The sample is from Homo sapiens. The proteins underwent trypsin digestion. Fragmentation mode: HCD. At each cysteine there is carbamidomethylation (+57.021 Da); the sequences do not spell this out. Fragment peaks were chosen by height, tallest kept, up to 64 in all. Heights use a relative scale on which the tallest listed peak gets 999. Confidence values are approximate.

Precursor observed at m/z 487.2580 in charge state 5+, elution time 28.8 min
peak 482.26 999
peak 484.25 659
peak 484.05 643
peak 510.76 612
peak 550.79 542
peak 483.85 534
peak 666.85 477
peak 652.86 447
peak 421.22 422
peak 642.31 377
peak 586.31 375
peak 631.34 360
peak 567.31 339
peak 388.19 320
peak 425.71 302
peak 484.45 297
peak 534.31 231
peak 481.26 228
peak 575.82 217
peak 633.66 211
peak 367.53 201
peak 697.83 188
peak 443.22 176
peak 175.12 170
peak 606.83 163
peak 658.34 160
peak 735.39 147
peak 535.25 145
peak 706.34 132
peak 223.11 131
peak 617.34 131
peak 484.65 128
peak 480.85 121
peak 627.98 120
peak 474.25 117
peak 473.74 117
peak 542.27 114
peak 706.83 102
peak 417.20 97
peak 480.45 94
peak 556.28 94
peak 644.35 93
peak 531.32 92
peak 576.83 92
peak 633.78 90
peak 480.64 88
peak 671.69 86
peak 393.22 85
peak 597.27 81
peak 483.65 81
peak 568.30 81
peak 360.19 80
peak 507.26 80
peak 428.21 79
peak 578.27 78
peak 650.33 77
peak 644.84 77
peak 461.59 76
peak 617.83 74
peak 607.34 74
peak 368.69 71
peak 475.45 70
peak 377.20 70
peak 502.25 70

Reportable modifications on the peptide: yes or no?
No.

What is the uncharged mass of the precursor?
It is 2431.254 Da, since (m/z − 1.00728) × 5 gives that value.

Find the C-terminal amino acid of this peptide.
Residue: arginine (R).

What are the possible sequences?
RTYLSQRDLQAHINHRHMR
Confidence: near certain

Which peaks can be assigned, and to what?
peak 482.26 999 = y7++
peak 484.25 659 = precursor-NH3^5 iso2
peak 484.05 643 = precursor-NH3^5 iso1
peak 510.76 612 = b8++
peak 550.79 542 = y8++
peak 483.85 534 = precursor-NH3^5
peak 666.85 477 = b11++
peak 652.86 447 = ?
peak 421.22 422 = b3
peak 642.31 377 = ?
peak 586.31 375 = y9++
peak 631.34 360 = b10++
peak 567.31 339 = b9++
peak 388.19 320 = ?
peak 425.71 302 = y6++
peak 484.45 297 = precursor-NH3^5 iso3
peak 534.31 231 = b4
peak 481.26 228 = ?
peak 575.82 217 = ?
peak 633.66 211 = y15+++
peak 367.53 201 = y8+++
peak 697.83 188 = ?
peak 443.22 176 = y3
peak 175.12 170 = y1
peak 606.83 163 = ?
peak 658.34 160 = b11-NH3++
peak 735.39 147 = b12++
peak 535.25 145 = ?
peak 706.34 132 = ?
peak 223.11 131 = ?
peak 617.34 131 = ?
peak 484.65 128 = ?
peak 480.85 121 = ?
peak 627.98 120 = ?
peak 474.25 117 = y7-NH3++ iso1
peak 473.74 117 = y7-NH3++
peak 542.27 114 = y8-NH3++
peak 706.83 102 = ?
peak 417.20 97 = y6-NH3++
peak 480.45 94 = ?
peak 556.28 94 = ?
peak 644.35 93 = ?
peak 531.32 92 = ?
peak 576.83 92 = ?
peak 633.78 90 = ?
peak 480.64 88 = ?
peak 671.69 86 = ?
peak 393.22 85 = a3
peak 597.27 81 = ?
peak 483.65 81 = precursor-H2O^5
peak 568.30 81 = ?
peak 360.19 80 = ?
peak 507.26 80 = ?
peak 428.21 79 = internal DLQA
peak 578.27 78 = ?
peak 650.33 77 = y10++
peak 644.84 77 = ?
peak 461.59 76 = ?
peak 617.83 74 = ?
peak 607.34 74 = ?
peak 368.69 71 = y5++
peak 475.45 70 = ?
peak 377.20 70 = ?
peak 502.25 70 = b8-NH3++

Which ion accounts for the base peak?
That's y7++ at m/z 482.26, in other words the last 7 residues (INHRHMR), charge 2+.

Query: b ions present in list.
b3, b4, b8, b9, b10, b11 and b12.

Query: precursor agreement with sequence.
theoretical_mz=487.2576; error=+0.8 ppm.

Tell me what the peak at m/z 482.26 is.
Ion y7++ is the peak at m/z 482.26: the last 7 residues (INHRHMR), charge 2+.